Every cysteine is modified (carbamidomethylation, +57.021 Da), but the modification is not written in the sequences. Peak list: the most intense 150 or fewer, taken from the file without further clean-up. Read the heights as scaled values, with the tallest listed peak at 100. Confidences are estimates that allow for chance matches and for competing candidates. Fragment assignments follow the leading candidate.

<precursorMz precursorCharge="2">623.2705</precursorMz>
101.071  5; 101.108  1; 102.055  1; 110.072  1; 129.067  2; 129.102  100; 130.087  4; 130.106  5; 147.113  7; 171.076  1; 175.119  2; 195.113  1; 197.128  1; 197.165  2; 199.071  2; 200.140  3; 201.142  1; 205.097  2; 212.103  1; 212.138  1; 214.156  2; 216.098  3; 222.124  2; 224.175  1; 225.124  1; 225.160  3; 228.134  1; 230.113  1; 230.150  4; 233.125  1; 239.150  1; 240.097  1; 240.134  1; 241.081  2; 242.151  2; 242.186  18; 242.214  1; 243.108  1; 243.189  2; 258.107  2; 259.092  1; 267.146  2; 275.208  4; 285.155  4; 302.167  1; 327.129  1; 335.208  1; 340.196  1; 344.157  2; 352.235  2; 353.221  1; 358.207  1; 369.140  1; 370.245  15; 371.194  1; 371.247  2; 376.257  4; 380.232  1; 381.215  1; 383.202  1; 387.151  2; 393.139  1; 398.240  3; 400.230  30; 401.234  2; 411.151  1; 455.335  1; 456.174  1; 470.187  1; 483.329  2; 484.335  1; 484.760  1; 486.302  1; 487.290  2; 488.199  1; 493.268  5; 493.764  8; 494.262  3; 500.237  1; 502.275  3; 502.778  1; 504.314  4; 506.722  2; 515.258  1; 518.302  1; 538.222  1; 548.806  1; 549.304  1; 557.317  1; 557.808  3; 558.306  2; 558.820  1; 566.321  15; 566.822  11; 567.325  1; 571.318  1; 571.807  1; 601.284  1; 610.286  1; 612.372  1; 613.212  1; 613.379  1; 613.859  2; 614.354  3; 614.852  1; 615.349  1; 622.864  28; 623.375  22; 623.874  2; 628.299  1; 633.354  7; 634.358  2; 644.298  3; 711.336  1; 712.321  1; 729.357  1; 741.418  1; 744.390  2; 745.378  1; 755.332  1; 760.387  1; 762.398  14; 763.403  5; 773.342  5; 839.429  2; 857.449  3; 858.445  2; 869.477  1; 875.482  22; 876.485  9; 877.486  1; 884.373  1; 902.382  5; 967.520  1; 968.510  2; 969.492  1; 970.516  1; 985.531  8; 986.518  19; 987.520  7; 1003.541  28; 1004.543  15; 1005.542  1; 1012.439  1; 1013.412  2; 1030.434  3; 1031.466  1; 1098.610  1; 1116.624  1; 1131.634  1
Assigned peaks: y1+ (175.119), y4+ (400.230), y5+ (515.258), y6+ (644.298), y7+ (773.342), y8+ (902.382), y9+ (1030.434), b2+ (216.098), b3+ (344.157), y4-NH3+ (383.202), y7-H2O+ (755.332), y8-H2O+ (884.373), y9-H2O+ (1012.439), y9-NH3+ (1013.412), y9-H2O++ (506.722), b2-NH3+ (199.071), b3-NH3+ (327.129), b4-NH3+ (456.174), imm. Q (101.071), imm. E (102.055), y4+ M+1 (401.234)
Candidate: TNQEEEDPGAR (prob. 0.90)
Mods: none
Chemical formula: C48H76N16O23
Calculated mass: 1244.5269 Da
Precursor mass error: -0.4 ppm
Cleavages seen: 7 of 10
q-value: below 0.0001
Taxon: Mus musculus
Observed mass: 1244.526 Da
Order taken from the database: T1-N2, P8-A10

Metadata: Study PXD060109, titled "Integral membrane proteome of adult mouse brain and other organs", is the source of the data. The specimen is from Mus musculus. Recorded for this sample: genotype: wild type; material: lung; extract: integral membrane fraction (carbonate-extracted); time: adult. The proteins underwent trypsin digestion.